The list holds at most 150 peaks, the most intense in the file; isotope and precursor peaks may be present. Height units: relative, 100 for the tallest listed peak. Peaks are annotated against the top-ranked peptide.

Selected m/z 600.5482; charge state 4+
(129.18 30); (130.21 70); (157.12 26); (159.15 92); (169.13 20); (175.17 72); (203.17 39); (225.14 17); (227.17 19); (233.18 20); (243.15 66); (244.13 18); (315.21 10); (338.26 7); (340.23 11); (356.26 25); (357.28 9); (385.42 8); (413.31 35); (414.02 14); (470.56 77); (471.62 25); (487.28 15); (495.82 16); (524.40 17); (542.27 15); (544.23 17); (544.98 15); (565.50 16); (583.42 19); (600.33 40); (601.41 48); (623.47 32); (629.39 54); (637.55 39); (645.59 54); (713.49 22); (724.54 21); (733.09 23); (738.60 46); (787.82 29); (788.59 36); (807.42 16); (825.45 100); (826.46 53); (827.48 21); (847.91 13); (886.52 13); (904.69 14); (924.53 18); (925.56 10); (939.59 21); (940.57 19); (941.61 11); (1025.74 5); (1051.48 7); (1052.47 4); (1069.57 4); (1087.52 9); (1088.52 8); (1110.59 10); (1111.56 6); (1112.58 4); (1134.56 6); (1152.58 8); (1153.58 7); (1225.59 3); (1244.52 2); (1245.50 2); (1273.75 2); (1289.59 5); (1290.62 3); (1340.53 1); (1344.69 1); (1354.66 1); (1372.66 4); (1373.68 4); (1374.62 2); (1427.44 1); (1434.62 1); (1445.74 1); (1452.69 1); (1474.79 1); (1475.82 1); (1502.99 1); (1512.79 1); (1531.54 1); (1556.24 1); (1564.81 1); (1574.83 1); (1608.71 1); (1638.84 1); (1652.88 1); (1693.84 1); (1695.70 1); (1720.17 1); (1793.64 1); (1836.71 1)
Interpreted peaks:
  243.15 y_2+ +HS
  356.26 y_3+ +L
  542.27 y_4+ +W
  629.39 y_5+ +S
  315.21 y_5++
  825.45 y_7+ +PV
  413.31 y_7++
  924.53 y_8+ +V
  1110.59 y_9+ +W
  1564.81 y_13+
  1693.84 y_14+ +E
  1025.74 y_17++ +DKL
  203.17 b_2+ +TT
  233.18 b_4++ +FD
  1051.48 b_9+
  1152.58 b_10+ +T
  1289.59 b_11+ +H
  645.59 b_11++
  1475.82 b_12+ +W
  738.60 b_12++
  1574.83 b_13+ +V
  787.82 b_13++
  225.14 y_2-H2O+
  338.26 y_3-H2O+
  524.40 y_4-H2O+
  807.42 y_7-H2O+
  1134.56 b_10-H2O+
  175.17 a_2+
  159.15 W immonium
  826.46 y_7+ isotope
  925.56 y_8+ isotope
  1052.47 b_9+ isotope
  1111.56 y_9+ isotope
  1153.58 b_10+ isotope
  1290.62 b_11+ isotope
Candidate sequences:
#1 TTFDKLETDTHWVPVSWLHS (confidence 99%)
Mods: none
Precursor mass error: +1.8 ppm
Explained intensity: 50%
Organism: Mus musculus

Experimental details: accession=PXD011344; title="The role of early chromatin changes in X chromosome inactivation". Species of origin: Mus musculus. Experimental condition: strain: TX1072 female embryonic stem cell line or derived clone; material: embryonic stem cell nuclear extract; extract: anti-FLAG immunoprecipitation, on-bead digest. Digestion enzyme: trypsin. Instrument used: Orbitrap Fusion. Fragmentation used: HCD. Fragment masses are of low resolution, good to about 0.5 m/z.